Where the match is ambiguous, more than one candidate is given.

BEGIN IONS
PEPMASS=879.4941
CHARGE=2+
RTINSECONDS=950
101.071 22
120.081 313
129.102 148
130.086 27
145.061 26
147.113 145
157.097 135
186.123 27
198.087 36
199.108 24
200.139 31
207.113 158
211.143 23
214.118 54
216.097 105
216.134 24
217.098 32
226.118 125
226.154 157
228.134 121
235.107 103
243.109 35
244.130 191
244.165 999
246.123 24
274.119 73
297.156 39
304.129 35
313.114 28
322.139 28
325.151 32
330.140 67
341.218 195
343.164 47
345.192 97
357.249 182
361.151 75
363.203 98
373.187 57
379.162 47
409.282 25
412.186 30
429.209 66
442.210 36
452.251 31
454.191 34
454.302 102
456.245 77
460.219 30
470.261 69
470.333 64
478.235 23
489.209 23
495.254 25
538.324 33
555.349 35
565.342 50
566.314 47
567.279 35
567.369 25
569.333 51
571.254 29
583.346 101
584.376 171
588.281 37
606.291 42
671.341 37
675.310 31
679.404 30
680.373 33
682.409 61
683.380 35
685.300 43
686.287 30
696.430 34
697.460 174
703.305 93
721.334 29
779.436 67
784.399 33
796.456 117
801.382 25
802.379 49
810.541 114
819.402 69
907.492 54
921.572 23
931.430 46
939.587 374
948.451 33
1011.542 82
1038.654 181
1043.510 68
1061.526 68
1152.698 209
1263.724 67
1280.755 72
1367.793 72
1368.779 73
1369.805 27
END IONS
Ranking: {"VGSFSQNVELLNLLPK": 0.99}
Precursor mass error: +0.7 ppm
Matched intensity: 75%
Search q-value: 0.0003
Stretches of unproven order: V1-G2
Peak annotations: {"y2+": 244.165, "y8+": 939.587, "immonium F": 120.081, "y10+": 1152.698, "int. LLN": 341.218, "b3+": 244.130, "y3+": 357.249, "y9+": 1038.654, "y6+": 697.460, "y5+": 584.376, "int. SF-CO": 207.113, "y2-H2O+": 226.154, "a2+": 129.102, "y1+": 147.113, "b2+": 157.097, "b3-H2O+": 226.118, "int. LN": 228.134, "y7+": 810.541, "int. SQ": 216.097, "int. SF": 235.107, "int. LLNL": 454.302, "b7-NH3+": 703.305, "int. NVEL": 456.245, "y11+": 1280.755, "y12+": 1367.793, "b8+": 819.402, "int. ELLN": 470.261, "b10-H2O+": 1043.510, "b10+": 1061.526, "y11-NH3+": 1263.724, "int. SQN": 330.140, "int. SQNV": 429.209, "y4+": 470.333, "b4-H2O+": 373.187, "int. NV": 214.118, "b8-NH3+": 802.379, "int. NVE": 343.164, "int. GSFS": 379.162, "b6+": 606.291, "b6-H2O+": 588.281, "int. SQ-H2O": 198.087, "int. QN": 243.109, "int. SFS-H2O": 304.129, "int. NVE-H2O": 325.151, "int. SF-H2O": 217.098, "int. LN-CO": 200.139, "b5-H2O+": 460.219, "int. SFS": 322.139, "int. NV-CO": 186.123, "y1-NH3+": 130.086, "int. GS": 145.061, "b8-H2O+": 801.382, "a3+": 216.134, "y8-H2O+": 921.572, "int. LP": 211.143, "immonium Q": 101.071}

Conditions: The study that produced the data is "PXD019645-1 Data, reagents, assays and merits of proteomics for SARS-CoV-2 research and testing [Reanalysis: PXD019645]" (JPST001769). Digestion was done with trypsin. The spectra were recorded on Orbitrap Fusion Lumos.